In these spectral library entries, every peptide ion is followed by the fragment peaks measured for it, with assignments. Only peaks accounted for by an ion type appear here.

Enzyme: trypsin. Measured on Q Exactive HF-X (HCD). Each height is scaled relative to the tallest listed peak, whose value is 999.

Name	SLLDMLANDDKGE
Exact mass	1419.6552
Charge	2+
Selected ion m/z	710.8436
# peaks
104.05;104 imm. M
173.13;999 a2
201.13;952 b2
314.21;115 b3
333.18;180 y3
360.16;185 internal LDM
411.23;113 b4-H2O
416.14;91 internal ANDD
429.24;230 b4
448.21;142 y4
560.28;93 b5
563.24;117 y5
677.28;270 y6
748.32;570 y7
861.41;311 y8
992.45;193 y9
1107.47;353 y10
1220.56;199 y11
//
Conf.: confident, 99%

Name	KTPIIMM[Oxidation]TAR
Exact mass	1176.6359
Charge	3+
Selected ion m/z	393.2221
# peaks
104.05;54 imm. M
158.09;35 y1-NH3
165.10;49 y3-H2O²⁺
175.12;250 y1
324.23;34 internal PII
329.20;999 y3-H2O
347.21;45 y3
430.25;55 y4-CH4SO
440.29;39 b4
494.24;54 y4
561.29;61 y5-CH4SO
625.29;27 y5
//
Conf.: probable, 85%
Other candidates: KTPIIM[Oxidation]MTAR (unlikely, 5%)

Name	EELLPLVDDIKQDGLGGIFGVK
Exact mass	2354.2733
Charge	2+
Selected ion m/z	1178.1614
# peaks
147.12;96 y1
259.10;312 b2
303.21;97 y3
354.17;209 b3-H2O
372.18;698 b3
425.24;110 internal PLVD
450.27;136 y4
485.27;131 b4
677.41;96 y7
847.51;212 y9
927.50;178 y18-NH3²⁺
936.03;999 y18²⁺
992.57;160 y19²⁺
1169.16;276 precursor-H2O²⁺
1169.64;266 precursor-NH3²⁺
1331.76;193 y13
1561.83;186 y15
1660.89;99 y16
1718.90;497 b16-NH3
1871.05;267 y18
//
Conf.: confident, 99%